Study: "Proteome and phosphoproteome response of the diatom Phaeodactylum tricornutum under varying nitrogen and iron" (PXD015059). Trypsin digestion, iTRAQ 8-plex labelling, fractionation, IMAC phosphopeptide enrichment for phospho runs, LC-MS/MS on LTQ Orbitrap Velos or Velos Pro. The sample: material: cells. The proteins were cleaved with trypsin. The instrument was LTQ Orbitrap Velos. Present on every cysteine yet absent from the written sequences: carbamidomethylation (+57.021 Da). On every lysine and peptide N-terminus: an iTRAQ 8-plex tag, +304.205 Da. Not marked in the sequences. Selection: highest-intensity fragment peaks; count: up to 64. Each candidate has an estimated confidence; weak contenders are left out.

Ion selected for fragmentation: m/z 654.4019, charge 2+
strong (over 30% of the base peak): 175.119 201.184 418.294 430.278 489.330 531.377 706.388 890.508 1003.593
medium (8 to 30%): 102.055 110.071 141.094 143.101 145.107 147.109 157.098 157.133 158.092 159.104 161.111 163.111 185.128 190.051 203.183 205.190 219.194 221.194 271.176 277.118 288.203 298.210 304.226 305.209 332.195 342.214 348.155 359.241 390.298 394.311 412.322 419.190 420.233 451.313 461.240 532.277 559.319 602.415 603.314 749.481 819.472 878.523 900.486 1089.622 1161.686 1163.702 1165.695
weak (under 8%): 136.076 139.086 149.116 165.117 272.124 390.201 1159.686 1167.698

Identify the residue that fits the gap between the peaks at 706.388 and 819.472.
The separation is 113.084, consistent with leucine or isoleucine (L/I) at residue mass 113.084.

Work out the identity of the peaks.
y1	175.119
y2	288.203
y3	359.241
y4	430.278
y5	559.319
y6	706.388
y7	819.472
y8	890.508
b1	418.294
b2	489.330
b3	602.415
b4	749.481
b5	878.523
y1-NH3	158.092
y2-NH3	271.176
y3-NH3	342.214
b7-NH3	1003.593
a1	390.298
int. AI-CO	157.133
int. AI	185.128
int. Q[+0.9840]AA	272.124
int. FQ[+0.9840]	277.118
int. AIF	332.195
int. FQ[+0.9840]A	348.155
int. IFQ[+0.9840]	390.201
int. FQ[+0.9840]AA	419.190
int. AIFQ[+0.9840]	461.240

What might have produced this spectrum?
1) IAIFQ[+0.9840]AALR [high]

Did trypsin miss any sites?
None present.

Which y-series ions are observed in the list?
y1, y2, y3, y4, y5, y6, y7 and y8.

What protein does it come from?
Cell division cycle protein 48 (sCdc48, B7G1T3), residues 785 to 793.

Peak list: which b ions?
b1, b2, b3, b4 and b5.